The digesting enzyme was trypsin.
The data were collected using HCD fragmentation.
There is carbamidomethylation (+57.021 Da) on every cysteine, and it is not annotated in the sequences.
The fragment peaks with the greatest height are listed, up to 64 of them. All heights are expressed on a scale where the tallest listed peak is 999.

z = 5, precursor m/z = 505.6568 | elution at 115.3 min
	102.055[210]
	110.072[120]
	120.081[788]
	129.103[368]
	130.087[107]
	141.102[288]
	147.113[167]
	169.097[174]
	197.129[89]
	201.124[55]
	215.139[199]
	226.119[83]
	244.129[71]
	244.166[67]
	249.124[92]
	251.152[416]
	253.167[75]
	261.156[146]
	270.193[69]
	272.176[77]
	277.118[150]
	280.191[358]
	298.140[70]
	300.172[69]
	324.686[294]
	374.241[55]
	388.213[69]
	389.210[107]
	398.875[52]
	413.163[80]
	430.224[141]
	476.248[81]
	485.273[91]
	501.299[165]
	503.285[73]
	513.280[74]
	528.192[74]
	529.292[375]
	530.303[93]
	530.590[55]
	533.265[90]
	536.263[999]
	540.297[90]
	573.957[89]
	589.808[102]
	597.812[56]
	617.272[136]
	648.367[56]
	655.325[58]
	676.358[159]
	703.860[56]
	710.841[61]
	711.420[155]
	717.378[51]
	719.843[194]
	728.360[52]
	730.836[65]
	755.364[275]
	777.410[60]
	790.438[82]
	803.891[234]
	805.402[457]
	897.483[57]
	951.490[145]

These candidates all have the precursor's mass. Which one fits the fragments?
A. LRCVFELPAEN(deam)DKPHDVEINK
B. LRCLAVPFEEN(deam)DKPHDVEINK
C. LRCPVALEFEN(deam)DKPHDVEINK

A, namely LRCVFELPAEN(deam)DKPHDVEINK.

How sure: 0.99
What each peak is: imm(E) (102.06) | imm(H) (110.07) | imm(F) (120.08) | y1-H2O (129.10) | y1-NH3 (130.09) | PA-CO internal (141.10) | y1 (147.11) | PA internal (169.10) | y2-NH3 (244.13) | FE-CO internal (249.12) | b2-NH3 (253.17) | y2 (261.16) | b2 (270.19) | FE internal (277.12) | PAE internal (298.14) | y3 (374.24) | y10+++ (398.88) | b3 (430.22) | y8++ (476.25) | y4-H2O (485.27) | a4 (501.30) | y4 (503.29) | PAEN(deam)D internal (528.19) | b4 (529.29) | y14+++ (536.26) | y9++ (540.30) | y15+++ (573.96) | y10++ (597.81) | a5 (648.37) | y11++ (655.33) | b5 (676.36) | y12-H2O++ (710.84) | y6 (717.38) | y12++ (719.84) | y13++ (755.36) | a6 (777.41) | y14++ (803.89) | b6 (805.40) | y8 (951.49)